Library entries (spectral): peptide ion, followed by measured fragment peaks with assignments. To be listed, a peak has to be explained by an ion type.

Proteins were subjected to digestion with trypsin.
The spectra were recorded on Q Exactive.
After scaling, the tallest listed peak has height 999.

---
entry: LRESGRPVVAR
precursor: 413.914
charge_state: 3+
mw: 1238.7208
mz: [158.092, 175.119, 197.128, 246.156, 253.165, 271.177, 345.226, 350.198, 421.254, 444.291, 485.774, 541.345, 682.362]
abundance: [37, 563, 133, 41, 189, 152, 76, 679, 83, 36, 521, 999, 79]
ann: ["y1-NH3+", "y1+", "int(PV)", "y2+", "b2-NH3+", "y5++", "y3+", "b6++", "y8++", "y4+", "y9++", "y5+", "b6-NH3+"]
ID confidence: secure